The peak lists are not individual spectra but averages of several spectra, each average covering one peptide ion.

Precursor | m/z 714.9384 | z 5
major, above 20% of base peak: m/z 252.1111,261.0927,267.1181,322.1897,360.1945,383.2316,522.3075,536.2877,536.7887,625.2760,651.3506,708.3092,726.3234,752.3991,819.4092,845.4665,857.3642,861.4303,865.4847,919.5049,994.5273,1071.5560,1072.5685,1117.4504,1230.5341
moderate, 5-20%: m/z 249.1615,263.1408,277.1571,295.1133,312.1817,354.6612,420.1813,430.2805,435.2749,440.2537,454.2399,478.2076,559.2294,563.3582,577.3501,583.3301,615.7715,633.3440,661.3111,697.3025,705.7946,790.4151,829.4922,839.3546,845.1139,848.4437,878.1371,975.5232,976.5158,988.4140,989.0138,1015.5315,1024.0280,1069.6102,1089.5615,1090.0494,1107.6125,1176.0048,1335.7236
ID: HNPEFTMMELYMAYADYKDLIELTESLFR [0.99]
Mods: none | Molecular formula: C162H240N36O49S3 | Matched intensity: 62% | Organism: Escherichia coli | Order taken from the database: H1-N2, P3-E4, A13-K18, F28-R29
Matched peaks:
249.1615: internal LY-28
252.1111: b2
261.0927: internal ME
267.1181: internal YM-28
277.1571: internal LY
295.1133: internal YM
322.1897: y2
354.6612: b6-18^2
420.1813: b7-18^2
435.2749: y3
478.2076: b4
522.3075: y4
559.2294: b9^2
615.7715: b10^2
625.2760: b5
633.3440: y5-18
651.3506: y5
697.3025: b11^2
708.3092: b6-18
726.3234: b6
752.3991: y6
839.3546: b7-18
857.3642: b7
865.4847: y7
976.5158: y8-18
988.4140: b8
994.5273: y8
1024.0280: y17^2
1107.6125: y9
1117.4504: b9
1176.0048: b19^2
1230.5341: b10
1335.7236: y11

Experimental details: The sample originates from Escherichia coli. Fragmentation technique: HCD.